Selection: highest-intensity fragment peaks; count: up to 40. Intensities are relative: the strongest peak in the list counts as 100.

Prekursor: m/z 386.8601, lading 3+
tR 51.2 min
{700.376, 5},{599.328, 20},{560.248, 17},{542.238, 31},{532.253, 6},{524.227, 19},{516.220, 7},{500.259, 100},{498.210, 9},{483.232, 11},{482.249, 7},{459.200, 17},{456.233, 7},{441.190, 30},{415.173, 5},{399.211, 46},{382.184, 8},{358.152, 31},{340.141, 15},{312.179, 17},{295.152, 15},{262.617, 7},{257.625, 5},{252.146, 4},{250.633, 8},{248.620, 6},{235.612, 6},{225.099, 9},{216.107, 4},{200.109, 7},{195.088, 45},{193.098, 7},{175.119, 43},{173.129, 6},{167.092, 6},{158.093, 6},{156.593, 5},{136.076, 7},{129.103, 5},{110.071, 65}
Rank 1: HGYTTVTSHR
Confidence: 0.99
Mods: none; Calculated mass: 1157.5578 Da; Precursor error: +0.6 ppm; Bonds covered: 8 of 9; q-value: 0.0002; Measured neutral mass: 1157.558 Da; Order not fixed by the main ion series: H1-G2
Annotation:
175.119 y1
312.179 y2
156.593 y2²⁺
399.211 y3
200.109 y3²⁺
500.259 y4
250.633 y4²⁺
599.328 y5
700.376 y6
195.088 b2
358.152 b3
459.200 b4
560.248 b5
158.093 y1-NH3
295.152 y2-NH3
382.184 y3-NH3
482.249 y4-H2O
483.232 y4-NH3
340.141 b3-H2O
441.190 b4-H2O
542.238 b5-H2O
167.092 a2
532.253 a5
225.099 internal SH
110.071 immonium H
136.076 immonium Y

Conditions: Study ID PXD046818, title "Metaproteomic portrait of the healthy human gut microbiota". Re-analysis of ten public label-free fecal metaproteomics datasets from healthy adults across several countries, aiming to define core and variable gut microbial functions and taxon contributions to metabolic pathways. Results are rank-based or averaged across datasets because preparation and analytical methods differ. Sample details: organism: human gut metagenome; material: feces; clinical group: healthy. The proteins had been digested by trypsin. Data were collected with HCD fragmentation on orbitrap.